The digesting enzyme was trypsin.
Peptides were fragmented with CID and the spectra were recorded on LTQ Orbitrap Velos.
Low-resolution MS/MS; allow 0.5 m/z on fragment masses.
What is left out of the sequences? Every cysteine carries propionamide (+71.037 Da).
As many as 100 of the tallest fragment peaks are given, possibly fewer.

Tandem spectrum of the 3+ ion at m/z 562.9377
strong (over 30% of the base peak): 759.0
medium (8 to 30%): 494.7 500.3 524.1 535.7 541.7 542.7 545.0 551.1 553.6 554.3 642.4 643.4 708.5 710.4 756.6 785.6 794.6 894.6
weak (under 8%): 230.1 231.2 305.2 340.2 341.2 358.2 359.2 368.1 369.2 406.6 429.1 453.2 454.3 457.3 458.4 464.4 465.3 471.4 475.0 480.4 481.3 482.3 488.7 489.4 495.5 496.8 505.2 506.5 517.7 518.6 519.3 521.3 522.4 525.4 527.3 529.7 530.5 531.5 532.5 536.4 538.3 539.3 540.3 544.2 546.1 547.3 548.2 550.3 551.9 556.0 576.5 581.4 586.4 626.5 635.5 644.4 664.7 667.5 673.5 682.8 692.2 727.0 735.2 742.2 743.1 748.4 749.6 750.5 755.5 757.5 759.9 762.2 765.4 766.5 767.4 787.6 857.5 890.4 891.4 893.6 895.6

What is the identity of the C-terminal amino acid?
K, lysine.

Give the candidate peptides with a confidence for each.
VATSRDEAM(ox)EYLSAK, 0.99

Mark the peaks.
759.0: y13(2+), 553.6: b10(2+), 785.6: y14-H2O(2+), 794.6: y14(2+), 708.5: y12(2+), 710.4: y6, 581.4: y5, 857.5: y7

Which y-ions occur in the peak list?
y5, y6, y7, y12, y13 and y14.

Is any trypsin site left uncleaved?
The chain stayed uncut after R5, which makes 1.

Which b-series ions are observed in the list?
b10.